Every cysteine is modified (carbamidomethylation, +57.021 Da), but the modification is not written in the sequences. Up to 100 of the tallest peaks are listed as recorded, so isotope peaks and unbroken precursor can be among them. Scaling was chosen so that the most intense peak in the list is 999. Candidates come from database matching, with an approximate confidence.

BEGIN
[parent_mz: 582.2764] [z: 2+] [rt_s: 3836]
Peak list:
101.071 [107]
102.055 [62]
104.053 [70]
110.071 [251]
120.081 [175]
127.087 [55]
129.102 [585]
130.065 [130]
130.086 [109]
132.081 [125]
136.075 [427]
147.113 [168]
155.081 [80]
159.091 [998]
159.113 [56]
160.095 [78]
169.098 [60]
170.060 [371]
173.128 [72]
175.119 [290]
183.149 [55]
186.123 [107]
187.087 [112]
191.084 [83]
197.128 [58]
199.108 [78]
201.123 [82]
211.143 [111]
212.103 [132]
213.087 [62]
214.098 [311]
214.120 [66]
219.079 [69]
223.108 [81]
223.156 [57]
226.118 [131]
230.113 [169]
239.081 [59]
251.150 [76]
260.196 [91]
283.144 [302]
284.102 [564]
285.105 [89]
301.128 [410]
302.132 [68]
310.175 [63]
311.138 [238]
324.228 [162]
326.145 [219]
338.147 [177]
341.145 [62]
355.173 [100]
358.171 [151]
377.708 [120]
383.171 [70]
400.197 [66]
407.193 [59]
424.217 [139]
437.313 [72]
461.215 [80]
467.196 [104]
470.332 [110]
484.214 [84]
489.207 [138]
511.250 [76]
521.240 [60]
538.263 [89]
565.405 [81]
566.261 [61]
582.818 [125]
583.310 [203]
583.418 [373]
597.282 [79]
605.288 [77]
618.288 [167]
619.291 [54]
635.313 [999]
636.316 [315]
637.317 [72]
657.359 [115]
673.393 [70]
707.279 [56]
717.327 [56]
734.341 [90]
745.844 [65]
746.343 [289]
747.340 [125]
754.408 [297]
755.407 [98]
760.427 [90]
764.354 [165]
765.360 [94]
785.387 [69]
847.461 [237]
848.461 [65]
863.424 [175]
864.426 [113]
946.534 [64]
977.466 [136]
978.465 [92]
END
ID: WNVEPNNYK (confidence 99%)
Bonds covered: 8 of 8 | Protein: C-type lectin domain-containing protein (DPMN_163140, A0A9D4EW71) | Residues: 350-358 | Precursor neutral mass: 1162.538 Da | Residues whose order the peaks leave open: none
Matched peaks: 102.055 Imm-E, 129.102 y1-H2O, 130.086 y1-NH3, 136.075 Imm-Y, 147.113 y1, 159.091 Imm-W, 160.095 Imm-W 13C, 284.102 b2-NH3, 285.105 b2-NH3 13C, 301.128 b2, 302.132 b2 13C, 310.175 y2, 326.145 internal PNN, 341.145 internal EPN, 383.171 b3-NH3, 400.197 b3, 407.193 y3-NH3, 424.217 y3, 489.207 internal PNNY, 521.240 y4-NH3, 538.263 y4, 618.288 y5-NH3, 619.291 y5-NH3 13C, 635.313 y5, 636.316 y5 13C, 637.317 y5 13C2, 746.343 y6-H2O, 747.340 y6-H2O 13C, 764.354 y6, 765.360 y6 13C, 863.424 y7, 864.426 y7 13C, 977.466 y8, 978.465 y8 13C

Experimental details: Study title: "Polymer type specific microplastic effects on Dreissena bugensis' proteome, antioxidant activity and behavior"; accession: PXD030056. The sample under study is from Dreissena rostriformis bugensis. Experimental condition: material: digestive gland. Protein cleavage by trypsin. Mass spectrometer: Q Exactive HF-X.